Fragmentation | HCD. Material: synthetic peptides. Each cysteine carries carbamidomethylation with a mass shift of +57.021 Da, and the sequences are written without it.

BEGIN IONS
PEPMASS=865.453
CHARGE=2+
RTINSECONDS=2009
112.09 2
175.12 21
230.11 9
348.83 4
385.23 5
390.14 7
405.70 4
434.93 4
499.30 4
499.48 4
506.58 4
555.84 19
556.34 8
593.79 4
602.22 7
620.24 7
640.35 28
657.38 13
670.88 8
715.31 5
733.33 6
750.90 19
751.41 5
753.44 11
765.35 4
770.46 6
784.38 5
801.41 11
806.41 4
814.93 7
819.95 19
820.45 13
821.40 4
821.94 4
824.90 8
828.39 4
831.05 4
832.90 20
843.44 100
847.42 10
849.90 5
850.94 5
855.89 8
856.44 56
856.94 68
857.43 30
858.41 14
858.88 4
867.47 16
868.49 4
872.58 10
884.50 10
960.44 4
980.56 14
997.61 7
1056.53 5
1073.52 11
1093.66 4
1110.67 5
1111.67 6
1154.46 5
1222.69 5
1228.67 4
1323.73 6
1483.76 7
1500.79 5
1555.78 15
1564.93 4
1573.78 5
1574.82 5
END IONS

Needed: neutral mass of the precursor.
In daltons, 1728.891, from (m/z − 1.00728) × 2.

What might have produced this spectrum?
TQCTEILNLPSAARR 0.99

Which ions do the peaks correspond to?
parent-NH3++ 856.94 | parent-H2O++ 856.44 | y6-NH3 640.35 | y1 175.12 | y10++ 555.84 | y13++ 750.90 | y8-NH3 867.47 | b14 1555.78 | y9-NH3 980.56 | y6 657.38 | b9 1073.52 | y7-NH3 753.44 | y8 884.50 | b2 230.11 | y12++ 670.88 | y13-NH3 1483.76 | b5 620.24 | b5-H2O 602.22 | b3 390.14 | y14++ 814.93 | b6 733.33 | y12-NH3 1323.73 | y7 770.46 | y10 isotope 1111.67 | y11-NH3 1222.69 | y13 1500.79 | y10 1110.67 | b6-H2O 715.31 | y3-NH3 385.23 | y14-NH3++ 806.41 | y9++ 499.30 | b7-H2O 828.39 | b8 960.44 | y10-NH3 1093.66 | Imm-R-NH3 112.09

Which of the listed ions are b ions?
b2, b3, b5, b6, b8, b9 and b14.

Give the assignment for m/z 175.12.
The peak at m/z 175.12 belongs to y1, i.e. the last residue (R), charge 1+.

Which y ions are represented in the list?
y1, y6, y7, y8, y9, y10, y12, y13 and y14.